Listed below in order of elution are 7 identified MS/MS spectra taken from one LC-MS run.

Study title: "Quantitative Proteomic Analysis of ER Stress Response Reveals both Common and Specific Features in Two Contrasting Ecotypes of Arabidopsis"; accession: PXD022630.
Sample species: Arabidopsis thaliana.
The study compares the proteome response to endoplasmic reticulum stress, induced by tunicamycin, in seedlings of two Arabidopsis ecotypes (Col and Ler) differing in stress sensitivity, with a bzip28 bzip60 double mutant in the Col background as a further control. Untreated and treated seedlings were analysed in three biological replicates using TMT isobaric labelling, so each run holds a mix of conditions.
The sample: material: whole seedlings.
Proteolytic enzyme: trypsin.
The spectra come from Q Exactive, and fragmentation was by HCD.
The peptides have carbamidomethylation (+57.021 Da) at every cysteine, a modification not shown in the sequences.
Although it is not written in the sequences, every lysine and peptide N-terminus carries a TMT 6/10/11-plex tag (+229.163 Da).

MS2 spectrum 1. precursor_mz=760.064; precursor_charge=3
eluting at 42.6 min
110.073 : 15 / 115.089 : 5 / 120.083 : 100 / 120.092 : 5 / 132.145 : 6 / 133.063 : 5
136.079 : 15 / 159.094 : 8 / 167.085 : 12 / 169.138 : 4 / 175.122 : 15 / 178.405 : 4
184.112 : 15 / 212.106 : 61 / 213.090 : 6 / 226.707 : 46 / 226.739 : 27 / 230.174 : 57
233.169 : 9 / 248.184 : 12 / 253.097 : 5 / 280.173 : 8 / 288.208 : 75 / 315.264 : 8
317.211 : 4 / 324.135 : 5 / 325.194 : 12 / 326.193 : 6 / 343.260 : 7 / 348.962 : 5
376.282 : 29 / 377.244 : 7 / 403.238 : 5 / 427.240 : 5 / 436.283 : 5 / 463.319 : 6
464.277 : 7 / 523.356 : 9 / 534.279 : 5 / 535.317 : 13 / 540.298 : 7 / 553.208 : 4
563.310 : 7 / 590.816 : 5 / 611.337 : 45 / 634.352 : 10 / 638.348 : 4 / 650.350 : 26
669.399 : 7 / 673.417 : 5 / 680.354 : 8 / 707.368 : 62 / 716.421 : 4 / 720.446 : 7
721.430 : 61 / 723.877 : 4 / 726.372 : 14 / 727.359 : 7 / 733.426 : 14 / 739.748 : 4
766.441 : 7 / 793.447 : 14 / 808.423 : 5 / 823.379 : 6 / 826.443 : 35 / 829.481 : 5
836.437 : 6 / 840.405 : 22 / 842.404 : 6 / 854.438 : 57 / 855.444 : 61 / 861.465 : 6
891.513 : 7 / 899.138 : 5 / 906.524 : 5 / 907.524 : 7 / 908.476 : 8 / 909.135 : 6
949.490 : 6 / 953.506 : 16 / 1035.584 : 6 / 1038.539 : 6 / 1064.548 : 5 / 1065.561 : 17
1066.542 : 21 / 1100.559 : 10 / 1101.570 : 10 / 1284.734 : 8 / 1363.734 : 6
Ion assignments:
| m/z | ion |
|---|---|
| 110.073 | Imm-H |
| 120.083 | Imm-F |
| 175.122 | y1+ |
| 230.174 | intact tag |
| 288.208 | y2+ |
| 317.211 | b1+ |
| 324.135 | internal-N(+0.98)AH |
| 325.194 | internal-PNL |
| 326.193 | internal-PNL M+1 |
| 403.238 | y3+ |
| 436.283 | a2+ |
| 464.277 | b2+ |
| 535.317 | b3+ |
| 540.298 | y4+ |
| 611.337 | y5+ |
| 650.350 | b4+ |
| 707.368 | b5+ |
| 726.372 | y6+ |
| 823.379 | y7-NH3+ |
| 826.443 | a6+ |
| 836.437 | b6-H2O+ |
| 840.405 | y7+ |
| 854.438 | b6+ |
| 855.444 | b6+ M+1 |
| 953.506 | y8+ |
| 1100.559 | y9+ |
| 1101.570 | y9+ M+1 |
Assignment: SFADGFPNLFINN(+0.98)AHDIR, very high, 98%

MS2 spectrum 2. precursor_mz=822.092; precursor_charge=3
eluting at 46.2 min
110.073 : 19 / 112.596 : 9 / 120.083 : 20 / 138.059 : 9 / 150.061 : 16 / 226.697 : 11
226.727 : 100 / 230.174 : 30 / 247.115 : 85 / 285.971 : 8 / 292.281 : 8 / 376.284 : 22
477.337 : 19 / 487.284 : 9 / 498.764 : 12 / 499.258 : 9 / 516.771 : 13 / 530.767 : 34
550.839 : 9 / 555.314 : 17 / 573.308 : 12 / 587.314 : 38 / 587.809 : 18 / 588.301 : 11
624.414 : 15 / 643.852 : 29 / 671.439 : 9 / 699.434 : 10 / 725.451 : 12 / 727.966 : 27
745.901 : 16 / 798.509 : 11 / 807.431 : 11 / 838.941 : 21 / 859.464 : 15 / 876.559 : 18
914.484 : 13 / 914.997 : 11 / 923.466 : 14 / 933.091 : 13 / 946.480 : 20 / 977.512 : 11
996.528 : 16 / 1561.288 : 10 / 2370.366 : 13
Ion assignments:
| m/z | ion |
|---|---|
| 110.073 | Imm-H |
| 120.083 | Imm-F |
| 150.061 | y1+ |
| 230.174 | intact tag |
| 247.115 | y2+ |
| 530.767 | b7++ |
| 587.314 | b8++ |
| 587.809 | b8++ M+1 |
| 588.301 | b8++ M+2 |
| 643.852 | b9++ |
| 745.901 | b11++ |
| 838.941 | b13++ |
| 859.464 | b6-CH4SO+ |
| 923.466 | b6+ |
| 946.480 | b15++ |
| 996.528 | b7-CH4SO+ |
Assignment: AQEM(+15.99)FAHLLFGADTNVVQPM, high, 90%

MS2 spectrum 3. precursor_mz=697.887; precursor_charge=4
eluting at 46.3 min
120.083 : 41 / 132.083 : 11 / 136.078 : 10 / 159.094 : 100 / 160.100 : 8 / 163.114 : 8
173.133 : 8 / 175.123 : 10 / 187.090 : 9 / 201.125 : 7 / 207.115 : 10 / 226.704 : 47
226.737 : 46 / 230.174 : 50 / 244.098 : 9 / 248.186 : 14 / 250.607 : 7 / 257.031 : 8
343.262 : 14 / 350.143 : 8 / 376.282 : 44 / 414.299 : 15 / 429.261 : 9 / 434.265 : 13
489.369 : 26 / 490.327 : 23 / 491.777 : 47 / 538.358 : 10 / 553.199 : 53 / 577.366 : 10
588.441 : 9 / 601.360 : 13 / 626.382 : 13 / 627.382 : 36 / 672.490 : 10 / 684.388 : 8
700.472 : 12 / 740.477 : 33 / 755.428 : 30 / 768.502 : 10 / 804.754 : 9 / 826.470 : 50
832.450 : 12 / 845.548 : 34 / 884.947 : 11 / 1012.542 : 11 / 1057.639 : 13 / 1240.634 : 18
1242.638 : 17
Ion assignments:
| m/z | ion |
|---|---|
| 120.083 | Imm-F |
| 159.094 | Imm-W |
| 160.100 | Imm-W M+1 |
| 173.133 | internal-LS-CO |
| 201.125 | internal-LS |
| 230.174 | intact tag |
| 244.098 | internal-DQ |
| 343.262 | b1+ |
| 350.143 | internal-SFD |
| 376.282 | y1+ |
| 414.299 | b2+ |
| 490.327 | y2+ |
| 626.382 | b4+ |
| 627.382 | y3+ |
| 740.477 | y4+ |
| 755.428 | b5+ |
| 826.470 | b6+ |
| 832.450 | y12++ |
| 1012.542 | b7+ |
Assignment: IAPDEAWLSFDQEAFVLHNK, high, 90% or IAPDEAWLFFDQEASVLHNK, very low, 5%
Different peptides fit this precursor.

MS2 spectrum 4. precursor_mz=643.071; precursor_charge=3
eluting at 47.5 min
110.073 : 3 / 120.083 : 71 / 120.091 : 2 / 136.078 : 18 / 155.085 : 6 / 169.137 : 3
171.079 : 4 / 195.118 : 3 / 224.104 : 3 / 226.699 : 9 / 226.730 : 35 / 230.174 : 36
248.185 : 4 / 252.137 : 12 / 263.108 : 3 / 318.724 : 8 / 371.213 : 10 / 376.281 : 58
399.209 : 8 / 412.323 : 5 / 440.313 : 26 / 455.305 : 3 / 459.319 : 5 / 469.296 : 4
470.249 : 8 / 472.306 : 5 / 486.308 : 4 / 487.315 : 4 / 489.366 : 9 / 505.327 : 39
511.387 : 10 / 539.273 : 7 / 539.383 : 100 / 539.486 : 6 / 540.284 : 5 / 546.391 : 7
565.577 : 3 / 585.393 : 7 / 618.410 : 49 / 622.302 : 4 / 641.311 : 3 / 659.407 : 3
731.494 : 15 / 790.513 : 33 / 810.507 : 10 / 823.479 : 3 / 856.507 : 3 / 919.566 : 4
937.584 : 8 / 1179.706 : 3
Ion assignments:
| m/z | ion |
|---|---|
| 120.083 | Imm-F |
| 155.085 | internal-PG |
| 195.118 | internal-PP |
| 230.174 | intact tag |
| 252.137 | internal-PPG |
| 376.281 | y1+ |
| 399.209 | internal-PPGF |
| 440.313 | b2+ |
| 470.249 | internal-PPGFA |
| 487.315 | y2-H2O+ |
| 505.327 | y2+ |
| 511.387 | a3+ |
| 539.383 | b3+ |
| 618.410 | y3+ |
| 731.494 | y4+ |
| 790.513 | b6+ |
| 937.584 | b7+ |
Assignment: PLVPPGFASTILEK, very high, 99%

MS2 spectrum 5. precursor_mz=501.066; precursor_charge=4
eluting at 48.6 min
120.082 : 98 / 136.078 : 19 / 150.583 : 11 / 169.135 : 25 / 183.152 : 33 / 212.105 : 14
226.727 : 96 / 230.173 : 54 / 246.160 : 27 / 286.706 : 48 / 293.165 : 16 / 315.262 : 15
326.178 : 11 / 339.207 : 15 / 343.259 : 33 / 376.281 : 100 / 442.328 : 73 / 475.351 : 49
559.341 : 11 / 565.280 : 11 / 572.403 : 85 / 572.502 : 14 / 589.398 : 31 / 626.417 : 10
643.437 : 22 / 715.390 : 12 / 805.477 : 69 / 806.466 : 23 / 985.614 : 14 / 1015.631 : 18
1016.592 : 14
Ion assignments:
| m/z | ion |
|---|---|
| 120.082 | Imm-F |
| 230.173 | intact tag |
| 286.706 | y3++ |
| 315.262 | a1+ |
| 326.178 | internal-DPI |
| 339.207 | internal-PIQ |
| 343.259 | b1+ |
| 376.281 | y1+ |
| 442.328 | b2+ |
| 475.351 | y2+ |
| 572.403 | y3+ |
| 589.398 | b3+ |
| 626.417 | y4-NH3+ |
| 643.437 | y4+ |
| 805.477 | b5+ |
| 806.466 | b5+ M+1 |
Assignment: LVFTDPIQTLAPVK selected as M+1, high, 85% or LVFTDPIQ(+0.98)TLAPVK, very low, 10%
The 1 Da shift has two readings: isotope or deamidation.

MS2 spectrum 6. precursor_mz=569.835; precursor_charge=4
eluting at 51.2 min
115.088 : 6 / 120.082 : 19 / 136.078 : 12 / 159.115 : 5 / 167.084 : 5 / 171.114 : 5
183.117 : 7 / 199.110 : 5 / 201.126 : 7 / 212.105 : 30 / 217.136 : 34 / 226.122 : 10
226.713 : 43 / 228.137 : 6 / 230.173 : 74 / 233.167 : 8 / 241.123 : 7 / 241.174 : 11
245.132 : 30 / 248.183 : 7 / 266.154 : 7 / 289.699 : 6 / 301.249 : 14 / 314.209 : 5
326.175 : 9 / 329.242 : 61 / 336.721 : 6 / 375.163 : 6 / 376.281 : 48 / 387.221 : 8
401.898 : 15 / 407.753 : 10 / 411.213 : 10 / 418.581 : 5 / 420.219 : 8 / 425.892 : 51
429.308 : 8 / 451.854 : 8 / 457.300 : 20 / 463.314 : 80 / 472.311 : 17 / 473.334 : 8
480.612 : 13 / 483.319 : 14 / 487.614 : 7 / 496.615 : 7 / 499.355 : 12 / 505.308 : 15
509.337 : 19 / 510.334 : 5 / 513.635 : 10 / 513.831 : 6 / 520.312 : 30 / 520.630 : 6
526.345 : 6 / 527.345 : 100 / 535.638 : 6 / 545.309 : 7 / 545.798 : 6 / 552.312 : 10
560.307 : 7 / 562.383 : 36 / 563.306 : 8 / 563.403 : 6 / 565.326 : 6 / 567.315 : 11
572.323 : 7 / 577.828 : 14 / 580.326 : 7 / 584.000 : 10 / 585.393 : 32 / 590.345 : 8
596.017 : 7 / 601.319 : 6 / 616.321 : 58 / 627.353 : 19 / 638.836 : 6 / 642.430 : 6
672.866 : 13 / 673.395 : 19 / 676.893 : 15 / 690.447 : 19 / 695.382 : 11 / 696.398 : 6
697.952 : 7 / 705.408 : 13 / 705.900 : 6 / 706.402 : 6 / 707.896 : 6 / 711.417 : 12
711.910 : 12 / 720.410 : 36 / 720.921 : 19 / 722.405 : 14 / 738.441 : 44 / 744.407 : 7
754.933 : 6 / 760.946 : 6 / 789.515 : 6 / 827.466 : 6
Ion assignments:
| m/z | ion |
|---|---|
| 230.173 | intact tag |
| 301.249 | a1+ |
| 329.242 | b1+ |
| 336.721 | y4-H2O++ |
| 376.281 | y1+ |
| 463.314 | y2+ |
| 499.355 | a3+ |
| 509.337 | b3-H2O+ |
| 510.334 | b3-H2O+ M+1 |
| 527.345 | b3+ |
| 562.383 | y3+ |
| 565.326 | parent-H2O++++ |
| 577.828 | y8++ |
| 627.353 | y9++ |
| 676.893 | y10++ |
| 690.447 | y4+ |
| 711.417 | y11-H2O++ |
| 711.910 | y11-NH3++ |
| 720.410 | y11++ |
| 720.921 | y11++ M+1 |
| 738.441 | b5+ |
| 760.946 | y12-H2O++ |
| 789.515 | y5+ |
Assignment: VPTPNVSVVDLVVQVSK with a calcium ion in place of two protons (+37.947 Da) (unlocalised), high, 90%

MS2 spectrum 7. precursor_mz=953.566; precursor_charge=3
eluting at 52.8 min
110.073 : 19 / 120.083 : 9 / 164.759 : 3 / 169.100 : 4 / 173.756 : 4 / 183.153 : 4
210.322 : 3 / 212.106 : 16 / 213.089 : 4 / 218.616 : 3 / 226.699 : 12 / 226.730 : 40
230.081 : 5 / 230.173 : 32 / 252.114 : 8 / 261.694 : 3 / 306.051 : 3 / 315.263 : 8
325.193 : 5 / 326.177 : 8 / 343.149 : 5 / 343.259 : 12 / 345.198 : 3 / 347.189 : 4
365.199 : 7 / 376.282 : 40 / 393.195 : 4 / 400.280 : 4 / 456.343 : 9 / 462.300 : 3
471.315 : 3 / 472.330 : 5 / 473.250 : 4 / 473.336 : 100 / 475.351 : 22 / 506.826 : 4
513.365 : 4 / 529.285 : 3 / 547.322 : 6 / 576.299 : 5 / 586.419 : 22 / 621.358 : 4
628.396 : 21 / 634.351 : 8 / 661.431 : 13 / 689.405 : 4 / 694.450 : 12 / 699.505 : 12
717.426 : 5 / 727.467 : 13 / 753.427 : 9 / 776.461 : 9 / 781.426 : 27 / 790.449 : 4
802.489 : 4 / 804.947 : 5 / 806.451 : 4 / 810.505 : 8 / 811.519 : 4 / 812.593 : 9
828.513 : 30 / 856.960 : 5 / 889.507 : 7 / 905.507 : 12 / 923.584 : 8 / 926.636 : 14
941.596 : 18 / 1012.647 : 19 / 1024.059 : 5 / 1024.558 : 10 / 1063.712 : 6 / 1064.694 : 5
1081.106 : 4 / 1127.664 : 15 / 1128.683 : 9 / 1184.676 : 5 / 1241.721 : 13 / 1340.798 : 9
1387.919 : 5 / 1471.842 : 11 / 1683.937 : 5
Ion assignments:
| m/z | ion |
|---|---|
| 110.073 | Imm-H |
| 212.106 | internal-PN |
| 230.081 | internal-N(+0.98)GG |
| 230.173 | intact tag |
| 252.114 | internal-HN |
| 315.263 | a1+ |
| 325.193 | internal-PNI |
| 343.149 | internal-MPN |
| 343.259 | b1+ |
| 365.199 | internal-NIH |
| 376.282 | y1+ |
| 456.343 | b2+ |
| 473.336 | y2+ |
| 513.365 | b3+ |
| 576.299 | internal-PNIHN |
| 586.419 | y3+ |
| 628.396 | b4+ |
| 694.450 | y10++ |
| 699.505 | y4+ |
| 727.467 | b5+ |
| 810.505 | b6-H2O+ |
| 811.519 | b6-H2O+ M+1 |
| 812.593 | y5+ |
| 828.513 | b6+ |
| 923.584 | b7-H2O+ |
| 926.636 | y6+ |
| 941.596 | b7+ |
| 1012.647 | b8+ |
| 1024.059 | b18++ |
| 1024.558 | b18++ M+1 |
| 1063.712 | y7+ |
| 1127.664 | b9+ |
| 1128.683 | b9+ M+1 |
| 1184.676 | b10+ |
| 1241.721 | b11+ |
| 1340.798 | b12+ |
| 1471.842 | b13+ |
Assignment: LLGDVTIAN(+0.98)GGVMPNIHNLLLPK, very high, 99%